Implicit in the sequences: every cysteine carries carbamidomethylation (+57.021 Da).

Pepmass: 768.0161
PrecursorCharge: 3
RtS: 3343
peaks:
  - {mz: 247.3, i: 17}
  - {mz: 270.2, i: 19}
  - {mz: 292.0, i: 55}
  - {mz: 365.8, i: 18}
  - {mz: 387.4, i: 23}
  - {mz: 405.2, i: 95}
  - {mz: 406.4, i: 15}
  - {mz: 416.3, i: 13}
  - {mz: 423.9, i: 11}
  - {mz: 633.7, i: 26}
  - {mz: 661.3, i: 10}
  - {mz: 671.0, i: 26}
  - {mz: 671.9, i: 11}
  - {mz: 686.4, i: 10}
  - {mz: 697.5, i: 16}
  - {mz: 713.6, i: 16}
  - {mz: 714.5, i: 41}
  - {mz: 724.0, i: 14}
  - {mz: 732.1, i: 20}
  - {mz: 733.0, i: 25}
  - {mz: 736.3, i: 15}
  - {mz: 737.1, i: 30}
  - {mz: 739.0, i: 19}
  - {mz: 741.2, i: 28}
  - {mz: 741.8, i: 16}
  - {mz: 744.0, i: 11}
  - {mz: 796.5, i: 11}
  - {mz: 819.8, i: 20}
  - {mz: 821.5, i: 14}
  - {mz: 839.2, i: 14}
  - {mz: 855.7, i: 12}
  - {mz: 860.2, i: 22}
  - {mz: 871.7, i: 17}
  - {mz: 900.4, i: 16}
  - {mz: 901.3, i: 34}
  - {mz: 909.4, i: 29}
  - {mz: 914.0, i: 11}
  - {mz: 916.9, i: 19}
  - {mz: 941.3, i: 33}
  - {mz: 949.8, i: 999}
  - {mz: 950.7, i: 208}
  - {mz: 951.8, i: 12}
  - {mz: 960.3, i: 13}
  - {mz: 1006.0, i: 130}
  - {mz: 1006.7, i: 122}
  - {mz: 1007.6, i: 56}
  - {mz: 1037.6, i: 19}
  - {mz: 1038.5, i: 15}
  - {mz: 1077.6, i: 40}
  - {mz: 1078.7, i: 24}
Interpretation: YKIPYVGCFHGANETTCER
Conf.: fairly high
Modified residues: only the fixed ones | Formula: C100H148N28O31S2 | Calculated monoisotopic mass: 2301.0307 Da | Mass error: -1.8 ppm | Explained intensity: 57% | Backbone bonds with an ion: 5 of 18 | Source protein: HEP21 secreted LY6/PLAUR domain containing, MHCB region (HEP21, E6N1V2) | Residues: 27-45 | Organism: Gallus gallus | Order not shown by the fragments: Y1-K2, Y5-G7, C8-A12, N13-R19
Fragment ions: 949.8: y16++; 1006.0: y17++; 405.2: b3+; 292.0: b2+; 901.3: y15++; 909.4: y7+; 741.2: y12++; 671.0: y17+++; 406.4: b3+ iso1

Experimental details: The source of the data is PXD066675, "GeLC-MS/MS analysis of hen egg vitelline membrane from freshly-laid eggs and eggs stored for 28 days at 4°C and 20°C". The biological material was derived from Gallus gallus. Recorded for this sample: strain: Lohmann Tradition laying hens; material: egg vitelline membrane; time: 28 days storage; treatment: storage at 4 °C. enzyme=trypsin. MS instrument: LTQ Orbitrap Velos. The fragment scans are low resolution (about ±0.5 m/z).